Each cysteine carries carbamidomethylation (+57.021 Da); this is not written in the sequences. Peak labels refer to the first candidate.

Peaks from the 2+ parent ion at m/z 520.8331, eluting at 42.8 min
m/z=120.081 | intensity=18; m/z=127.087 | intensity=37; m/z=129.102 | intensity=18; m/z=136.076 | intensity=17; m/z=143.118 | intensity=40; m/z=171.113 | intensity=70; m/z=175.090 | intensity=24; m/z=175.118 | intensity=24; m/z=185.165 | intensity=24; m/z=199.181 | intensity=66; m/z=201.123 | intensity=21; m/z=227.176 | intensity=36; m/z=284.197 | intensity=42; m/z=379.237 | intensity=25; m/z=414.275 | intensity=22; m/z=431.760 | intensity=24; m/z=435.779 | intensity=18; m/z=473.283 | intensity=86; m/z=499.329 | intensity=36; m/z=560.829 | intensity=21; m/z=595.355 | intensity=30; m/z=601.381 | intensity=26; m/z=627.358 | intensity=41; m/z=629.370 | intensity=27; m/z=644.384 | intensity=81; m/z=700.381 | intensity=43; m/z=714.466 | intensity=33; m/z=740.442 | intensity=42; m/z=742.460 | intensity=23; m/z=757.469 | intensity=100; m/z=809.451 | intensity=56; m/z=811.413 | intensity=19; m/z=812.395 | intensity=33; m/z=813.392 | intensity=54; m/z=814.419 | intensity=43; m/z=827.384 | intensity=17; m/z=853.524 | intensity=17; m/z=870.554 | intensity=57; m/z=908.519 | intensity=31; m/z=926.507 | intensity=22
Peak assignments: y1 (175.118) | y4 (473.283) | y5 (644.384) | y6 (757.469) | y6++ (379.237) | y7 (870.554) | y7++ (435.779) | b2 (171.113) | b3 (284.197) | y5-NH3 (627.358) | y6-NH3 (740.442) | y7-NH3 (853.524) | a2 (143.118) | int IL-CO (199.181) | int IL (227.176)
Peptide call: VAILK(carb)ANLR
Certainty: 0.90
Mods: carbamylation on K5
Chemical formula: C46H85N15O12
Calculated mass: 1039.6502 Da
Mass error: +1.4 ppm
Share of listed intensity explained: 51%
Protein: Transitional endoplasmic reticulum ATPase (VCP, P55072)
Species: Homo sapiens
Measured neutral mass: 1039.652 Da

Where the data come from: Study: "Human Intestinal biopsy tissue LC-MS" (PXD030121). Derived from Homo sapiens. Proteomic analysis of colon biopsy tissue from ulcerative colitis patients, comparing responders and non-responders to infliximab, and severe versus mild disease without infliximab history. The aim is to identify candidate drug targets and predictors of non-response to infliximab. Experimental condition: material: colon biopsy tissue; clinical group: severe ulcerative colitis; treatment: none (no infliximab history). enzyme=trypsin. Fragmentation was carried out by HCD, with Orbitrap Exploris 480 as the instrument.